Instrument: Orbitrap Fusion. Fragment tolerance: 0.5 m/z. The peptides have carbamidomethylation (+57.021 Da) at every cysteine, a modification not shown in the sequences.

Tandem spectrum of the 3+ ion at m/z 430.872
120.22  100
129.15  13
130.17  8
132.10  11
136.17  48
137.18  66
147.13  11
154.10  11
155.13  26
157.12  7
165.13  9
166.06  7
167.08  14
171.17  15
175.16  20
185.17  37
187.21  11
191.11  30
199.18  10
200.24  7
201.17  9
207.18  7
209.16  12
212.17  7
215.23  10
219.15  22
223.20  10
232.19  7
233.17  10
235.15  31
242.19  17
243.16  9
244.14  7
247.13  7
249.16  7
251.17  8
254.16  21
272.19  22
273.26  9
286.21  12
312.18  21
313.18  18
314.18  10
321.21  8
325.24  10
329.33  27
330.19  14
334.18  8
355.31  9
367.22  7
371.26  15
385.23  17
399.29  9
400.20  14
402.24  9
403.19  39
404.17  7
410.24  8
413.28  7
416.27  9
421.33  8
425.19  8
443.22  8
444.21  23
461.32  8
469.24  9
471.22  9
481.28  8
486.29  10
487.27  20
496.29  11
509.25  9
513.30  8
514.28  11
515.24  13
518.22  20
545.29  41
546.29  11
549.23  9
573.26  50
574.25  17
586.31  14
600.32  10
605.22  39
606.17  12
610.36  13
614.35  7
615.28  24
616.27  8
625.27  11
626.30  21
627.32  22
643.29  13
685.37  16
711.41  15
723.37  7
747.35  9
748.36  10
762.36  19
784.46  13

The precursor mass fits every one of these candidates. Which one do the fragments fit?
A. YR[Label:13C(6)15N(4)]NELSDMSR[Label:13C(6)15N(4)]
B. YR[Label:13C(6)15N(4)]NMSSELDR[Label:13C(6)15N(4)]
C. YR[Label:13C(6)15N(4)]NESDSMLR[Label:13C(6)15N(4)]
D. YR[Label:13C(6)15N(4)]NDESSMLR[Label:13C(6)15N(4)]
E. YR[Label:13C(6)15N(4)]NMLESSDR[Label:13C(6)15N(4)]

The peptide is YR[Label:13C(6)15N(4)]NELSDMSR[Label:13C(6)15N(4)] (A). Compare the matched b and y ions: 11 for A, 8 for B, 7 for C, 6 for D and 6 for E.

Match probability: 0.99
Fragment ions: 136.17 = Y immonium | 167.08 = y1-H2O | 185.17 = y1 | 254.16 = y2-H2O | 272.19 = y2 | 312.18 = b2-H2O | 385.23 = y3-H2O | 403.19 = y3 | 404.17 = y3+i | 416.27 = a3 | 444.21 = b3 | 481.28 = y8²⁺ | 518.22 = y4 | 573.26 = b4 | 574.25 = b4+i | 605.22 = y5 | 606.17 = y5+i